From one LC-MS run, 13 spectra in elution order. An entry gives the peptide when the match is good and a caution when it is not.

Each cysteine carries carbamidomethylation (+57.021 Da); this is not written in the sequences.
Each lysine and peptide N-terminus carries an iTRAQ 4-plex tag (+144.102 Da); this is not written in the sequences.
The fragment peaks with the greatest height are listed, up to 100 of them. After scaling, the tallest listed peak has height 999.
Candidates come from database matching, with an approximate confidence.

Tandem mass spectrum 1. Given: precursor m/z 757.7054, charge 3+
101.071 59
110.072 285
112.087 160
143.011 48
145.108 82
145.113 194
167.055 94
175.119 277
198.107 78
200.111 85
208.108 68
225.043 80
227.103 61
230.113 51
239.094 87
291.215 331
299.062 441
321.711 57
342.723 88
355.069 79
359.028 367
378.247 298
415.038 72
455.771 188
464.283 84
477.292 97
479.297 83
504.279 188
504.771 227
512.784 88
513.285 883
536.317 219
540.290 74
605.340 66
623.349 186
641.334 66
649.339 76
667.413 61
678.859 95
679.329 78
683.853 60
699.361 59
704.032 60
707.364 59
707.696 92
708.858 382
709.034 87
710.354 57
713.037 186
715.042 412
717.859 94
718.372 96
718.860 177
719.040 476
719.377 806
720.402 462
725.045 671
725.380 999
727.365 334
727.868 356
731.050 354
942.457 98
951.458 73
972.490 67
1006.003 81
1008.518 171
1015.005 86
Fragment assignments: y1 291.215, y2 378.247, y3 479.297, y4 536.317, y5 623.349, y6 720.402, b4^2 342.723, b6^2 455.771, b7^2 513.285, b11^2 649.339, y5-H2O 605.340, b4-NH3 667.413, b7-H2O^2 504.279, b7-NH3^2 504.771, b8-NH3^2 540.290, b12-H2O^2 683.853, b13-H3PO4^2 727.365, precursor-H3PO4^3 725.045, imm. Q 101.071, imm. R-NH3 112.087, tag ion 145.108, precursor-H3PO4^3 isotope 725.380, b13-H3PO4^2 isotope 727.868
Top candidate: RVQRPEDASGGSS[+79.9663]PSGTSK - 50% or RVQRPEDASGGS[+79.9663]SPSGTSK - 35% or RVQRPEDAS[+79.9663]GGSSPSGTSK - 15%
From protein: Ena/VASP-like protein (Evl, P70429)

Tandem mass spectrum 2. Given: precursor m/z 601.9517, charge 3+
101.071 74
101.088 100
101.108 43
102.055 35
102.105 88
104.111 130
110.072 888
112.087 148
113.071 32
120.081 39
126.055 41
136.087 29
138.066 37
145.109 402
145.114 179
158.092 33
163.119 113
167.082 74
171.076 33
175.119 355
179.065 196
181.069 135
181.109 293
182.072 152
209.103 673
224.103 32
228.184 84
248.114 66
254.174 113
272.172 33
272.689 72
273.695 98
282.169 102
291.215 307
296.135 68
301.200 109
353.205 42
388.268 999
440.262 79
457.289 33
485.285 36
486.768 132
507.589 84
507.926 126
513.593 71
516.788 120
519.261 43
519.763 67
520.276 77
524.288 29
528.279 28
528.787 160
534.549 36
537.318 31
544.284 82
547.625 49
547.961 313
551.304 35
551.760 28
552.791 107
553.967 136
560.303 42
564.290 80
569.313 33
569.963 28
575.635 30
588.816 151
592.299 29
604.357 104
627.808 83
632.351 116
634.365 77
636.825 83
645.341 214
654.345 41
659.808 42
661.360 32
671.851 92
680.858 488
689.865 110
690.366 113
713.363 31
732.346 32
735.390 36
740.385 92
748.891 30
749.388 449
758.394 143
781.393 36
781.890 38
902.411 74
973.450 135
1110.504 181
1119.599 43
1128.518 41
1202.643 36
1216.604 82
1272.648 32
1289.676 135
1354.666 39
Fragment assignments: y1 291.215, y2 388.268, b1 282.169, b2 353.205, b9^2 551.760, y3-H3PO4 457.289, y4-H3PO4 604.357, y8-H3PO4^2 516.788, y9-H3PO4 1119.599, y9-H3PO4^2 560.303, b11-H3PO4^2 659.808, a1 254.174, imm. H 110.072, imm. R-NH3 112.087, imm. F 120.081, tag ion 145.109
Top candidate: HASM[+15.9949]SANSRFS[+79.9663]PK - 95%
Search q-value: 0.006 | From protein: Tudor domain-containing protein 7 (Tdrd7, Q8K1H1) | Residues whose order the peaks leave open: S3-R9, F10-S11

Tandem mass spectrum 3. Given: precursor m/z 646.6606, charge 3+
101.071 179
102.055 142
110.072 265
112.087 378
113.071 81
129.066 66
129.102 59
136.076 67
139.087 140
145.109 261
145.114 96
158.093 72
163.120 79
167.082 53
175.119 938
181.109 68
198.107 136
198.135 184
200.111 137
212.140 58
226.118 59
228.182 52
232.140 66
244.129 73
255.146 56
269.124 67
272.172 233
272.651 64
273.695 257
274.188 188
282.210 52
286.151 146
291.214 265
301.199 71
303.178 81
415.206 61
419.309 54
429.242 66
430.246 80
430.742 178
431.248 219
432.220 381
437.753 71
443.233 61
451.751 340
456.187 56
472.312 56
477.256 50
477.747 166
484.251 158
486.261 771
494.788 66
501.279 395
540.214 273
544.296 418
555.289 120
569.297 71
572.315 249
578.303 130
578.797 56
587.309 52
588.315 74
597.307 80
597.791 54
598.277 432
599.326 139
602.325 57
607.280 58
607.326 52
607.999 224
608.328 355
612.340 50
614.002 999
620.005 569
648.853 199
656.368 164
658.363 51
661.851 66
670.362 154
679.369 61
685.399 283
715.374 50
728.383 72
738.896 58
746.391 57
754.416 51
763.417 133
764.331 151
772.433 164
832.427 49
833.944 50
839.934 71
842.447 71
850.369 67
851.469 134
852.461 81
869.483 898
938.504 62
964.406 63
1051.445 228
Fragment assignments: y1 175.119, y2 303.178, y4 501.279, y5 572.315, y6 685.399, y7 772.433, y8 869.483, b3 544.296, b3^2 272.651, b5 746.391, b6^2 451.751, y1-NH3 158.093, y2-NH3 286.151, y4-NH3 484.251, y5-NH3 555.289, y7-H2O 754.416, y8-H2O 851.469, y8-NH3 852.461, y9-H3PO4 938.504, y12-H3PO4^2 648.853, b5-H2O 728.383, b6-NH3^2 443.233, b7-H3PO4^2 486.261, b9-H3PO4^2 578.303, b11-H3PO4^2 670.362, precursor-H3PO4^3 614.002, imm. Q 101.071, imm. R-NH3 112.087, tag ion 145.109
Top candidate: RQDTTRS[+79.9663]PSLAPTQR - 99%
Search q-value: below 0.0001 | From protein: Tensin-2 (Tns2, Q8CGB6) | Residues whose order the peaks leave open: R1-D3, P12-T13

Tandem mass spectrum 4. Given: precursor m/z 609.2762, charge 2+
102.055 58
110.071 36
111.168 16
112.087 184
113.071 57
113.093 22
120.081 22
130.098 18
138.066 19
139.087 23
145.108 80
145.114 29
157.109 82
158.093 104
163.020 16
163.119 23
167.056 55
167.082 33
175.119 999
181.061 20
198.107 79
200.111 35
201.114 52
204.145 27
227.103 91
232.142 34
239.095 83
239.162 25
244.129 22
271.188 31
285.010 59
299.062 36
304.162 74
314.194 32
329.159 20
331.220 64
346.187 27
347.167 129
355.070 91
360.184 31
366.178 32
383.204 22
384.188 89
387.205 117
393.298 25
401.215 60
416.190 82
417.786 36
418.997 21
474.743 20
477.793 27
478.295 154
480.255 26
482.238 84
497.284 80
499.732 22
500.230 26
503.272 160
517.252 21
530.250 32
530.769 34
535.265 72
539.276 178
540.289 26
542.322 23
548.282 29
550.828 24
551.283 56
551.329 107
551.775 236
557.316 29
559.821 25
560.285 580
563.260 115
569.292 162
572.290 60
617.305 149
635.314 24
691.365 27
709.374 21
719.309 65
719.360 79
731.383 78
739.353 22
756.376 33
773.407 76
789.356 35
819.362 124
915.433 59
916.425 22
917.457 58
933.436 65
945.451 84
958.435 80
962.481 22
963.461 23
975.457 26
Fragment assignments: y1 175.119, y2 331.220, y4 557.316, b1 232.142, b2 347.167, y1-H2O 157.109, y1-NH3 158.093, y2-NH3 314.194, y4-NH3 540.289, y6-H3PO4 773.407, y6-H3PO4^2 387.205, b2-H2O 329.159, b3-H3PO4 416.190, b4-H3PO4 563.260, b6-H3PO4 789.356, b7-H3PO4 945.451, a1 204.145, precursor-H3PO4^2 560.285, int PER 383.204, imm. E 102.055, imm. R-NH3 112.087, imm. F 120.081, tag ion 145.108
Top candidate: SDS[+79.9663]FPERR - 55% or RSDS[+79.9663]FPER - 35%

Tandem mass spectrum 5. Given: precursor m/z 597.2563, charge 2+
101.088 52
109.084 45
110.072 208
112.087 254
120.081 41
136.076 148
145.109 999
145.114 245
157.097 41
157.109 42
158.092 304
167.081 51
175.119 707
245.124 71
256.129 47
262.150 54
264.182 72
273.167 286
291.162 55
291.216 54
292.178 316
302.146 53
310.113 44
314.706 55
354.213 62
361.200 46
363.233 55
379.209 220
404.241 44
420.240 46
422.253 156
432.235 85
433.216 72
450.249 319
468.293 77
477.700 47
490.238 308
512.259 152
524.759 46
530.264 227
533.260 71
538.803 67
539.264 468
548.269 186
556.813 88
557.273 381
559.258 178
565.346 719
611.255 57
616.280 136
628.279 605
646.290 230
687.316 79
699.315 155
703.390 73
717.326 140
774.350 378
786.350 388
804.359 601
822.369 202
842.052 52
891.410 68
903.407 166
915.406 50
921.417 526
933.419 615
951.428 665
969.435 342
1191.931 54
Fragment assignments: y1 175.119, y2 262.150, y5 433.216, y6 490.238, b1 292.178, b2 379.209, b3 450.249, y1-H2O 157.109, y1-NH3 158.092, y2-NH3 245.124, y3-NH3 302.146, y7-H3PO4 559.258, y8-H3PO4 646.290, y9-H3PO4 717.326, y10-H3PO4 804.359, b2-H2O 361.200, b3-H2O 432.235, b10-H3PO4 921.417, a1 264.182, a3 422.253, precursor-H3PO4^2 548.269, imm. R-NH3 112.087, imm. F 120.081, tag ion 145.109
Top candidate: FSASS[+79.9663]GGGGSR - 95% or FSAS[+79.9663]SGGGGSR - 5%
From protein: Eukaryotic translation initiation factor 4 gamma 2 (Eif4g2, Q62448) | Residues whose order the peaks leave open: S4-S5

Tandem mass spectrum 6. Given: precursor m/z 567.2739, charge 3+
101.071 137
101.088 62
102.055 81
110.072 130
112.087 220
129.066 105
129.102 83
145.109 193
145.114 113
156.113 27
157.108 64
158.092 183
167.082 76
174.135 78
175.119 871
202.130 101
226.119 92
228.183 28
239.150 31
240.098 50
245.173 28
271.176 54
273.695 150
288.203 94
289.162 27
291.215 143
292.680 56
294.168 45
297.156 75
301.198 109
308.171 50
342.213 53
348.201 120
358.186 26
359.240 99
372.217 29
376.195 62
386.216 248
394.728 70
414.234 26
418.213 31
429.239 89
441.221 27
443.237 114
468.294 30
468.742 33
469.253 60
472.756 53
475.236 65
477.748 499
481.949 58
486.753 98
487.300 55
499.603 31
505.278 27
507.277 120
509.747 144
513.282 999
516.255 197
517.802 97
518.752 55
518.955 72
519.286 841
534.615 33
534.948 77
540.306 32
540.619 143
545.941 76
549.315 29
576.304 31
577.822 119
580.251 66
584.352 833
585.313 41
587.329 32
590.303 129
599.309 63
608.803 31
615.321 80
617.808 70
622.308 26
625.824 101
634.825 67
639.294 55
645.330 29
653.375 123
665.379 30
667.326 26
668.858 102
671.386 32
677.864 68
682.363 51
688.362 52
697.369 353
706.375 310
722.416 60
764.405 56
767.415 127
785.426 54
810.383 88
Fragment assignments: y1 175.119, y2 288.203, y3 359.240, y4 487.300, y5 584.352, y5^2 292.680, b1 202.130, b2 289.162, b3 376.195, b5 580.251, b7^2 418.213, b8^2 475.236, y1-H2O 157.108, y1-NH3 158.092, y2-NH3 271.176, y3-NH3 342.213, y6-H3PO4 653.375, y7-H3PO4 767.415, y10-H3PO4^2 540.306, b3-H2O 358.186, b5-CH4SO 516.255, b6-CH4SO 615.321, b9-H3PO4^2 509.747, b11-H3PO4^2 622.308, a1 174.135, a3 348.201, precursor-H3PO4^3 534.615, precursor-CH4SO^3 545.941, int PQA 297.156, imm. Q 101.071, imm. R-NH3 112.087, tag ion 145.109
Top candidate: GSSM[+15.9949]GVRNS[+79.9663]PQALR - 99%
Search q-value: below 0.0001 | From protein: Serine/threonine-protein kinase TAO1 (Taok1, Q5F2E8) | Residues whose order the peaks leave open: M4-G5, V6-R7

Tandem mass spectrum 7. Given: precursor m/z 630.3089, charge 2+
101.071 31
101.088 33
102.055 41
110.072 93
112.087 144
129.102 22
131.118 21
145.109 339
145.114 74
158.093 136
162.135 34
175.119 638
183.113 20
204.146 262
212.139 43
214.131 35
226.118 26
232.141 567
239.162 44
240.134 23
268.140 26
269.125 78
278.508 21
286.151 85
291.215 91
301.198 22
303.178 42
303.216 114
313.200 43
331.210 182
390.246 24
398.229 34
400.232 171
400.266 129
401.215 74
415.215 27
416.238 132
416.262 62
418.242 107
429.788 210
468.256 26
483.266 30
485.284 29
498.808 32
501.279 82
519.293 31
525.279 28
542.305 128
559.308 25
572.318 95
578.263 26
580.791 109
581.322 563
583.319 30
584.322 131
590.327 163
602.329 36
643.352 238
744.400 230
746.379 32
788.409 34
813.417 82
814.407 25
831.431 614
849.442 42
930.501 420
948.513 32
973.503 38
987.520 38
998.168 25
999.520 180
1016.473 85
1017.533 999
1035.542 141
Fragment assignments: y1 175.119, y2 303.178, y3 416.262, b1 232.141, b2 331.210, b3 418.242, b4 519.293, y1-NH3 158.093, y2-NH3 286.151, y4-H3PO4 485.284, y5-H3PO4 542.305, y6-H3PO4 643.352, y7-H3PO4 744.400, y8-H3PO4 831.431, y9-H3PO4 930.501, b2-H2O 313.200, b3-H2O 400.232, b4-H2O 501.279, b5-H2O 602.329, b7-H3PO4 746.379, b9-H3PO4 987.520, a1 204.146, a2 303.216, a3 390.246, precursor-H3PO4^2 581.322, imm. Q 101.071, imm. R-NH3 112.087, tag ion 145.109
Top candidate: SVSTTGS[+79.9663]LQR - 95%
From protein: CLIP-associating protein 1 (Clasp1, Q80TV8) | Residues whose order the peaks leave open: T5-S7

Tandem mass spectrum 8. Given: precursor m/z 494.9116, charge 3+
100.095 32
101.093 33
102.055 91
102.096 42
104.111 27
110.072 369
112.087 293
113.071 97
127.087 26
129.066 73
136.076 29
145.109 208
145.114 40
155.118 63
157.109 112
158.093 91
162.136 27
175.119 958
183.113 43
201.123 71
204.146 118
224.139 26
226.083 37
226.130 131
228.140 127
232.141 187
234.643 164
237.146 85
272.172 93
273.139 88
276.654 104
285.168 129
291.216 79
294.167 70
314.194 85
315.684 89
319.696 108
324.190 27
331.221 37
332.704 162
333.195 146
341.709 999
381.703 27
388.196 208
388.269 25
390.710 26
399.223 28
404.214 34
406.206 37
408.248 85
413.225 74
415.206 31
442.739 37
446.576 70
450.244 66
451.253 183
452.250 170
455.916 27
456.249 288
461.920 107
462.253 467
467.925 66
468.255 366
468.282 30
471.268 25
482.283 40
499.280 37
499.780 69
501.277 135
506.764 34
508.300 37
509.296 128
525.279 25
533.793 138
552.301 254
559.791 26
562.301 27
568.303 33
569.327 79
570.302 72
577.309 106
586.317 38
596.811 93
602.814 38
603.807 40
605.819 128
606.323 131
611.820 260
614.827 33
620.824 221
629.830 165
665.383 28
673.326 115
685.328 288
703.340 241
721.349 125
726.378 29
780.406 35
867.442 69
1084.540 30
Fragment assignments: y1 175.119, y2 331.221, y3 468.282, y3^2 234.643, y4 569.327, y4^2 285.168, y5^2 341.709, y6^2 399.223, y7^2 442.739, y8^2 499.280, b1 232.141, y1-H2O 157.109, y1-NH3 158.093, y2-NH3 314.194, y3-NH3 451.253, y3-NH3^2 226.130, y4-NH3 552.301, y4-NH3^2 276.654, y5-NH3 665.383, y5-H2O^2 332.704, y5-NH3^2 333.195, y6-NH3 780.406, y6-NH3^2 390.710, y7-NH3 867.442, y9-H3PO4^2 533.793, y10-H3PO4^2 577.309, b3-H3PO4 388.196, b4-H3PO4 501.277, b6-H3PO4 703.340, b10-H3PO4^2 605.819, a1 204.146, precursor-H3PO4^3 462.253, int LS-H2O 183.113, int LS 201.123, int HR 294.167, int LTHR 508.300, imm. H 110.072, imm. R-NH3 112.087, tag ion 145.109, b10-H3PO4^2 isotope 606.323
Top candidate: SSS[+79.9663]LSDLTHRR - 85% or SS[+79.9663]SLSDLTHRR - 15%
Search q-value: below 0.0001 | From protein: Early estrogen-induced gene 1 protein (Eeig1, Q78T81) | Residues whose order the peaks leave open: S2-S3

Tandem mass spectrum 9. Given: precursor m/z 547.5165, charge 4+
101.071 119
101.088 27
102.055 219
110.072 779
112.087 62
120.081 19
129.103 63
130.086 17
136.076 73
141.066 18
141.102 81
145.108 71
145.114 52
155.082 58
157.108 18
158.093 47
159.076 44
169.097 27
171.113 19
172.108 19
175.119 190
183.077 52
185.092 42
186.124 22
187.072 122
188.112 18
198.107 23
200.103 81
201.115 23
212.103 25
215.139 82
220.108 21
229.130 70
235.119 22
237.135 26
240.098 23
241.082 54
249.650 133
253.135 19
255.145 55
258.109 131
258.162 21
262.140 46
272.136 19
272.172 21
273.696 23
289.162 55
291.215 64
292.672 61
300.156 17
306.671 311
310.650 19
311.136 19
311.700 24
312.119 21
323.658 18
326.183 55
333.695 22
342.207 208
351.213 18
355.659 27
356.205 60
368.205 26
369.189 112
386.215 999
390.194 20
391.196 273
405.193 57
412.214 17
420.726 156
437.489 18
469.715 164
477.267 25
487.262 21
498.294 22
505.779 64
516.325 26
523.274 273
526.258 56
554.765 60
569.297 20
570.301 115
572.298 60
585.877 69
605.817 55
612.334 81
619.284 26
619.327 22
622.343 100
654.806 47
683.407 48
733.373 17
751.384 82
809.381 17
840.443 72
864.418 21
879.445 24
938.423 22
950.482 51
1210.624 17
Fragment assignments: y1 175.119, y3 289.162, y4 386.215, y5 523.274, y5^2 262.140, y6 622.343, y7 751.384, y8 879.445, y9 950.482, b2^2 215.139, b4^2 355.659, b5 809.381, b5^2 405.193, b6 938.423, b6^2 469.715, b7^2 526.258, b8^2 554.765, b9^2 619.284, b10^2 654.806, y1-H2O 157.108, y1-NH3 158.093, y3-NH3 272.136, y4-H2O 368.205, y4-NH3 369.189, y7-H2O 733.373, b3-H3PO4 498.294, b3-H3PO4^2 249.650, b4-H3PO4 612.334, b4-H3PO4^2 306.671, b5-H3PO4^2 356.205, b6-H3PO4 840.443, b6-H3PO4^2 420.726, b7-H3PO4^2 477.267, b8-H3PO4^2 505.779, b9-H3PO4^2 570.301, b10-H3PO4 1210.624, b10-H3PO4^2 605.817, int PG 155.082, int GE-CO 159.076, int LG 171.113, int AQ-CO 172.108, int GE 187.072, int AQ 200.103, int PGG 212.103, int HP 235.119, int VH 237.135, int QE-H2O 240.098, int QE 258.109, int ELG 300.156, imm. Q 101.071, imm. E 102.055, imm. H 110.072, imm. R-NH3 112.087, tag ion 145.108
Top candidate: RQS[+79.9663]NVELGEAQEVHPGGR - 99%
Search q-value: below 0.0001 | From protein: Protein Shroom3 (Shroom3, Q9QXN0) | Residues whose order the peaks leave open: R1-Q2, S3-N4

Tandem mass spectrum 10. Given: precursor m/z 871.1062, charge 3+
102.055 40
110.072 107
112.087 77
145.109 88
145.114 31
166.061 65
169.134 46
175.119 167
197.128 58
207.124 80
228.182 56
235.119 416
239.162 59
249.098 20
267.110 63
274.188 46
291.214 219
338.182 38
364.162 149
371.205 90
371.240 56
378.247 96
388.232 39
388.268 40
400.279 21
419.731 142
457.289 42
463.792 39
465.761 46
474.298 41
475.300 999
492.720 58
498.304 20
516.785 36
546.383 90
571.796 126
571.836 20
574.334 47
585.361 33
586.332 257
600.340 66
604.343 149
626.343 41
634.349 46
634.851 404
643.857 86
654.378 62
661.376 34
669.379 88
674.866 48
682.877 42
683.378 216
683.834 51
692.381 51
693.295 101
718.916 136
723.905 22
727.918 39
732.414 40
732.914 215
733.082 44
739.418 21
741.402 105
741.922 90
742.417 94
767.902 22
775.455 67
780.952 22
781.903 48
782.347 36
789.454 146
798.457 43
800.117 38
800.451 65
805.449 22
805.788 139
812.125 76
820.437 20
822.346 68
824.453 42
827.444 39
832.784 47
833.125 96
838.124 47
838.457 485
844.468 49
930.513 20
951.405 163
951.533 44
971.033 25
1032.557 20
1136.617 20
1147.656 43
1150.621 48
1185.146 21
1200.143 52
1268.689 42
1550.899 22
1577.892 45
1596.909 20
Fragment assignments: y1 291.214, y2 378.247, y3 475.300, y4 604.343, y5 741.402, y5^2 371.205, y6 838.457, y6^2 419.731, y7 951.533, y9 1147.656, y9^2 574.334, b2 400.279, b4 585.361, y1-NH3 274.188, y3-H2O 457.289, y4-H2O 586.332, y6-H2O 820.437, b5-H3PO4 654.378, b6-H3PO4^2 463.792, b8-H3PO4^2 571.836, b9-H3PO4^2 600.340, b10-H3PO4^2 683.834, b12-H3PO4^2 781.903, int PHE 364.162, imm. E 102.055, imm. H 110.072, imm. R-NH3 112.087, tag ion 145.109
Top candidate: VRANS[+79.9663]KSEGS[+79.9663]PVLPHEPSK - 90% or VRANSKS[+79.9663]EGS[+79.9663]PVLPHEPSK - 5%
From protein: Traf2 and NCK-interacting protein kinase (Tnik, P83510) | Residues whose order the peaks leave open: V1-R2, A3-N4, S5-S10, P11-V12

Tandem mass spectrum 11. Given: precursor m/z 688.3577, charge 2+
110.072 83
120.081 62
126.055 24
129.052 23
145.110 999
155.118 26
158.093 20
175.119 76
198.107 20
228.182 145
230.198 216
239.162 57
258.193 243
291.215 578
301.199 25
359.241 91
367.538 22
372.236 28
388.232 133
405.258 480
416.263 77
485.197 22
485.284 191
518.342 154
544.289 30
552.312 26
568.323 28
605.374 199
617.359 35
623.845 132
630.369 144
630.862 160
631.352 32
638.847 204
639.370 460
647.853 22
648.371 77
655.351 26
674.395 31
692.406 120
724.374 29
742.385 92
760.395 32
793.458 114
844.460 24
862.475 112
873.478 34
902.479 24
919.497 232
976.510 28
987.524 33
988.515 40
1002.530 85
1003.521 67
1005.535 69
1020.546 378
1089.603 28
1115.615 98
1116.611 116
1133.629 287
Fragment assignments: y1 291.215, y2 405.258, y3 518.342, y4 605.374, y5 692.406, y6 793.458, b1 258.193, b2 359.241, b3 416.263, y2-NH3 388.232, y5-H2O 674.395, y7-H3PO4 862.475, y8-H3PO4 919.497, y9-H3PO4 1020.546, b4-H3PO4 485.284, b7-H3PO4 760.395, b8-H3PO4 873.478, b9-H3PO4 987.524, a1 230.198, precursor-H3PO4^2 639.370, tag ion 145.110
Top candidate: LTGS[+79.9663]TSSLNK - 99%
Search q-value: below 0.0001 | From protein: Exocyst complex component 1 (Exoc1, Q8R3S6) | Residues whose order the peaks leave open: none

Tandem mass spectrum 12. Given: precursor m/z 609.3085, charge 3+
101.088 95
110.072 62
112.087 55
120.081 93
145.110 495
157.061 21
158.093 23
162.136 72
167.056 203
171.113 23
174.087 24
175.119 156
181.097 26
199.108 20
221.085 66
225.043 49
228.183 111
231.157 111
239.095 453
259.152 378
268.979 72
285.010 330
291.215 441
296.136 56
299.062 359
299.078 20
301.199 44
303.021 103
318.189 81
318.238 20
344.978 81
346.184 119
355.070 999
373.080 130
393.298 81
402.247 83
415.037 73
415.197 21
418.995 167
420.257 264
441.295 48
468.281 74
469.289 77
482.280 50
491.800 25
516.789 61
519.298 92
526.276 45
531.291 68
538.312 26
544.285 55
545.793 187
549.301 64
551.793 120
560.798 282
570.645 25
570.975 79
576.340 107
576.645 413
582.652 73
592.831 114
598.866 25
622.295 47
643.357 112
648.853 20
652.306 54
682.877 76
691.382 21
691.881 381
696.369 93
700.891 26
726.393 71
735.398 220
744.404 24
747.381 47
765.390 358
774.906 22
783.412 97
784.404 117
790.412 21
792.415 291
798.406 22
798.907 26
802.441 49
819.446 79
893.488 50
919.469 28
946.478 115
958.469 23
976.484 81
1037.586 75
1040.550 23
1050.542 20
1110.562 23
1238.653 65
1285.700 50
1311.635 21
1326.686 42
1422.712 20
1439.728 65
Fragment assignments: y1 291.215, y2 420.257, y3 549.301, y4 696.369, b1 259.152, b2 346.184, b4 544.285, b6^2 482.280, y2-H2O 402.247, y3-H2O 531.291, y5-H3PO4 765.390, y6-H3PO4 1037.586, y6-H3PO4^2 519.298, y7-H3PO4^2 592.831, y8-H3PO4 1285.700, y8-H3PO4^2 643.357, y9-H3PO4^2 691.881, y10-H3PO4^2 735.398, b4-H2O 526.276, b7-H3PO4^2 516.789, a1 231.157, a2 318.189, precursor-H3PO4^3 576.645, imm. F 120.081, tag ion 145.110
Top candidate: NSPTFKS[+79.9663]FEEK - 99%
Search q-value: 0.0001 | From protein: Tumor protein D52 (Tpd52, Q62393) | Residues whose order the peaks leave open: P3-T4, F5-K6

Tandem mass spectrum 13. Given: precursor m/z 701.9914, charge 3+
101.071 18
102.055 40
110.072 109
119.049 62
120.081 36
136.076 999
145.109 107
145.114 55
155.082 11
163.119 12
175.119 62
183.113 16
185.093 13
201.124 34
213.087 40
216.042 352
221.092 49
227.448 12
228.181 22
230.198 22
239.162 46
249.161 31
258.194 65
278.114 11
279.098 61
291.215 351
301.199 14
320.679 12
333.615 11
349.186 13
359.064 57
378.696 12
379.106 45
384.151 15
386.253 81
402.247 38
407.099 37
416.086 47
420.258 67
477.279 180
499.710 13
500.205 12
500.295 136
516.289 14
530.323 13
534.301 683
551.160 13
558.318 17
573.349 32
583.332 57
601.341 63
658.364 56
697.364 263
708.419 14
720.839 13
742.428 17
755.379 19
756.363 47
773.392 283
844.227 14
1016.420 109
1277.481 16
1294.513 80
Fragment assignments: y1 291.215, y2 420.258, y3 477.279, y4 534.301, y5 697.364, y5^2 349.186, b1 258.194, b2 386.253, b3 500.295, b4 601.341, b5 658.364, b6 773.392, b7 1016.420, b9 1294.513, y2-H2O 402.247, y4-H2O 516.289, b4-H2O 583.332, b6-H2O 755.379, b6-NH3 756.363, b9-NH3 1277.481, a1 230.198, a4 573.349, int YG 221.092, int YGG 278.114, int YD 279.098, int DY[+79.9663] 359.064, int Y[+79.9663]Y-CO 379.106, int Y[+79.9663]Y 407.099, int GDY[+79.9663] 416.086, imm. Q 101.071, imm. E 102.055, imm. Y 136.076, imm. Y(ph) 216.042, tag ion 145.109
Top candidate: IQNTGDY[+79.9663]YDLYGGEK - 95%
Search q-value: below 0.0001 | From protein: Tyrosine-protein phosphatase non-receptor type 11 (Ptpn11, P35235) | Residues whose order the peaks leave open: Y8-D9

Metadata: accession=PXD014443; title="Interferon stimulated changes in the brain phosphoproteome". The analysed material came from Mus musculus. Recorded for this sample: material: primary astrocytes; extract: singly phosphorylated peptides; fraction: 2. enzyme=trypsin. For these measurements the instrument was Q Exactive.